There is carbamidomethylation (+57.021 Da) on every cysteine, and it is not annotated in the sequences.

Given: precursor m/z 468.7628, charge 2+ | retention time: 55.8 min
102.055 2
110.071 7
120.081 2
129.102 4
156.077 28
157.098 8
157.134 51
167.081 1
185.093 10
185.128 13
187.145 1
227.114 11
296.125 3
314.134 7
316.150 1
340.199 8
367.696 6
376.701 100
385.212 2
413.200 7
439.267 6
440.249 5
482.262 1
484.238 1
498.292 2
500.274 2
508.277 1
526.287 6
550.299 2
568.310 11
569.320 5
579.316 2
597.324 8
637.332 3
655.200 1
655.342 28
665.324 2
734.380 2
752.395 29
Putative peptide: AIPSEVLAH
Reliability: 0.99
Lower-ranked matches: none found
Calculated mass: 935.5076 Da; Explained intensity: 92%; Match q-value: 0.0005; Neutral mass: 935.511 Da; Specificity: one end was not made by the enzyme; Order taken from the database: A1-I2
Ion assignments:
156.077: y1
227.114: y2
340.199: y3
439.267: y4
568.310: y5
655.342: y6
752.395: y7
376.701: y7++
185.128: b2
597.324: b6
550.299: y5-H2O
637.332: y6-H2O
734.380: y7-H2O
367.696: y7-H2O++
579.316: b6-H2O
157.134: a2
157.098: internal-PS-CO
167.081: internal-PS-H2O
185.093: internal-PS
296.125: internal-PSE-H2O
314.134: internal-PSE
316.150: internal-SEV
413.200: internal-PSEV
526.287: internal-PSEVL
102.055: Imm-E
110.071: Imm-H

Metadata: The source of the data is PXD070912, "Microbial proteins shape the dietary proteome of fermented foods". Recorded for this sample: material: tempeh; extract: SDS lysate, S-Trap tryptic peptides. Digestion of the proteins employed trypsin. Spectra were acquired by HCD fragmentation; the instrument was Orbitrap Exploris 480.